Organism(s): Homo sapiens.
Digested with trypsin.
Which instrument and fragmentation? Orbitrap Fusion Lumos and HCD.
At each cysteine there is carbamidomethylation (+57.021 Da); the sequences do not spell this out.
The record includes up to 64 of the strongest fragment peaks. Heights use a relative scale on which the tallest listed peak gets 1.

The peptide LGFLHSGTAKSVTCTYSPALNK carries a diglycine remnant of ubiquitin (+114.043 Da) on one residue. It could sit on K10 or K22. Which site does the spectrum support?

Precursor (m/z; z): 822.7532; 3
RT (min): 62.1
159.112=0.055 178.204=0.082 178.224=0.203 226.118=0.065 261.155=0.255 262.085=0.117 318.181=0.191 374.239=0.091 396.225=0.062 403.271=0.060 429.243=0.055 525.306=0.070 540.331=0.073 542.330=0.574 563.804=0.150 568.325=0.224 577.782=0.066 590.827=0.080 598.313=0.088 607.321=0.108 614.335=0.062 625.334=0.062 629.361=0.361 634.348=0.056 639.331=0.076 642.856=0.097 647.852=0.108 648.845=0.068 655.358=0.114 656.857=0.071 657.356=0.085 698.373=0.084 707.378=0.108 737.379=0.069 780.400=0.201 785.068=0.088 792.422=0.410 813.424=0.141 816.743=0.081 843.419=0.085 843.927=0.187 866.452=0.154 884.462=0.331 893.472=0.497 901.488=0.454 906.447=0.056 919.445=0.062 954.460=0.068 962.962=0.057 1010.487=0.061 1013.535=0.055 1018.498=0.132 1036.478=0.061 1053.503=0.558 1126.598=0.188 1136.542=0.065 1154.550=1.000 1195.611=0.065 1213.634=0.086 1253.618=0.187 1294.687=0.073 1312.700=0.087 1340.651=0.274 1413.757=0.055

The residue carrying it is K10: LGFLHSGTAK[GG]SVTCTYSPALNK. Ion(s) y5 at 542.330, y9 at 1053.503 and y10 at 1154.550: match for K10, no match for K22.

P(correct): 99%
Peak labels: y10 1154.550, y5 542.330, y9 1053.503, y8 893.472, y7 792.422, y6 629.361, b9 884.462, y12 1340.651, y2 261.155, b5 568.325, b3 318.181, b10 1126.598, y11 1253.618, b9-18 866.452, b10^2+ 563.804, b8 813.424, y18^2+ 1018.498, internal TC 262.085, b6 655.358, b13^2+ 707.378, b11^2+ 607.321, b12-18^2+ 647.852, y3 374.239, b11-18^2+ 598.313, b12 1312.700, b11 1213.634, b12^2+ iso1 657.356, b13-18^2+ 698.373, prec-18^3+ 816.743, b12-18 1294.687, a5 540.331, b12^2+ 656.857, y5-17 525.306, y10^2+ 577.782, b11-18 1195.611, y10-18 1136.542, b16^2+ 919.445, internal PALN 396.225, y9-17 1036.478, b17^2+ 962.962, y16^2+ 906.447, b13 1413.757, internal K[GG]SV 429.243